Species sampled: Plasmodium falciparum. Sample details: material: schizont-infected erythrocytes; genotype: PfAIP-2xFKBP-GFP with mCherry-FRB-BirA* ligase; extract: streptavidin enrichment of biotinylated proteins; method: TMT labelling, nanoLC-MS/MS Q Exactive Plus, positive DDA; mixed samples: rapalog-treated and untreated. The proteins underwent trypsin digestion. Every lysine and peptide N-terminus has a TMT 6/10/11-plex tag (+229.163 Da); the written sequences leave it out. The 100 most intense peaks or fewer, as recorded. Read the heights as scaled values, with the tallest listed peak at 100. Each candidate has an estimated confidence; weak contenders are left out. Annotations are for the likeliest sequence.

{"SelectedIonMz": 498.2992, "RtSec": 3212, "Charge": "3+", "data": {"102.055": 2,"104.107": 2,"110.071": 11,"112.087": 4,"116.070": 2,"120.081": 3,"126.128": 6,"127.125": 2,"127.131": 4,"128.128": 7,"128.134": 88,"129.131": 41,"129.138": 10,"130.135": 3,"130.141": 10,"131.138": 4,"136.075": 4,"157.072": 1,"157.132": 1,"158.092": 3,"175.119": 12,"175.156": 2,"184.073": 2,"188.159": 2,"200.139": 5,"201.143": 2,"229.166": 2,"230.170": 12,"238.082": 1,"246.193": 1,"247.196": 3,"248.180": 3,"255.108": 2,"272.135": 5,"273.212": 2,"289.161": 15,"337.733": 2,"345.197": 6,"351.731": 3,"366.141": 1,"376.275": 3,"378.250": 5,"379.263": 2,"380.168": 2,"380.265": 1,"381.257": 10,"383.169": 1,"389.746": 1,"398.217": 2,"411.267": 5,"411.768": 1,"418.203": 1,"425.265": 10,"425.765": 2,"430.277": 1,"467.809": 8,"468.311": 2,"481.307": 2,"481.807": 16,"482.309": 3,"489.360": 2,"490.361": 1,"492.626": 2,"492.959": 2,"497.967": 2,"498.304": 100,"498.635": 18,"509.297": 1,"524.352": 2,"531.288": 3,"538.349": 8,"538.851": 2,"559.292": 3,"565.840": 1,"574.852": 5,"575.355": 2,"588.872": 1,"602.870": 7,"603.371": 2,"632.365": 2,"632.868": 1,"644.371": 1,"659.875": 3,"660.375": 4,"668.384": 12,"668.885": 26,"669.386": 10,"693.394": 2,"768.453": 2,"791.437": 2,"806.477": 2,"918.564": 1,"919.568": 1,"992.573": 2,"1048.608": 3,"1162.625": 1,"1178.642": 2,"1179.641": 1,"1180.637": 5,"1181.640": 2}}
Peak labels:
  175.119 y(1)
  289.161 y(2)
  418.203 y(3)
  531.288 y(4)
  644.371 y(5)
  791.437 y(6)
  574.852 y(7) 2+
  345.197 b(1)
  351.731 b(2) 2+
  425.265 b(3) 2+
  481.807 b(4) 2+
  538.349 b(5) 2+
  602.870 b(6) 2+
  158.092 y(1)-NH3
  272.135 y(2)-NH3
  492.626 p-NH3 3+
  498.304 p 3+
  102.055 E immonium
  112.087 R-NH3 immonium
  120.081 F immonium
  230.170 whole tag
  126.128 reporter ion
  127.125 reporter ion
  127.131 reporter ion
  128.128 reporter ion
  128.134 reporter ion
  129.131 reporter ion
  129.138 reporter ion
  130.135 reporter ion
  130.141 reporter ion
  131.138 reporter ion
  425.765 b(3) 2+ M+1
  482.309 b(4) 2+ M+1
  492.959 p-NH3 3+ M+1
  498.635 p 3+ M+1
  538.851 b(5) 2+ M+1
  575.355 y(7) 2+ M+1
  603.371 b(6) 2+ M+1
Plausible peptides:
  DKFIIENR (fairly high, 85%)
  DKFLLENR (very low, 5%)
Elemental formula: C62[13C]8H115N15[15N]2O18
Monoisotopic mass: 1491.8815 Da
Mass error: -3.8 ppm
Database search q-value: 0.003